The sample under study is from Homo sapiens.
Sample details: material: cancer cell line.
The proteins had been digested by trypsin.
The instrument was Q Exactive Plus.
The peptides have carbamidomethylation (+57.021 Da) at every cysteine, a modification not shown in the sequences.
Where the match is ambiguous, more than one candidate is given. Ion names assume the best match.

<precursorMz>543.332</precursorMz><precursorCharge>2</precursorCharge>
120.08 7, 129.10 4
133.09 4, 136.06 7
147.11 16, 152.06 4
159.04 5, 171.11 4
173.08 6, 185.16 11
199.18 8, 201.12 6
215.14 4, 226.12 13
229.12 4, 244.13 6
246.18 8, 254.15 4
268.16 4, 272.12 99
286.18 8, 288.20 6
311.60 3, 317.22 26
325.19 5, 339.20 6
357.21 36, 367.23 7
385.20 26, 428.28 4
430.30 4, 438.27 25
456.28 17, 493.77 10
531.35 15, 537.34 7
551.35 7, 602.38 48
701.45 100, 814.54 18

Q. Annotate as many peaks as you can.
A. 701.45: y(7), 272.12: b(2), 602.38: y(6), 357.21: a(3), 317.22: y(3), 385.20: b(3), 814.54: y(8), 147.11: y(1), 531.35: y(5), 286.18: internal ATI, 246.18: y(2), 244.13: a(2), 159.04: b(1), 430.30: y(4), 215.14: internal TI, 171.11: internal VA, 268.16: internal ATI-H2O, 129.10: y(1)-H2O

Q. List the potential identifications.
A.
1. [+43.0058]-DLIVATIAVK - 85%

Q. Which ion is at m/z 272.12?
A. m/z 272.12 is due to b(2), that is, the first 2 residues (DL), charge 1+.

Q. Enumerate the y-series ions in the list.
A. y1, y2, y3, y4, y5, y6, y7 and y8.

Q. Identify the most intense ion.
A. The peak at m/z 701.45 is the ion y(7), which here means the last 7 residues (VATIAVK), charge 1+.

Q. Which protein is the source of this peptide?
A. Bifunctional purine biosynthesis protein ATIC (ATIC, P31939), residues 417 to 426.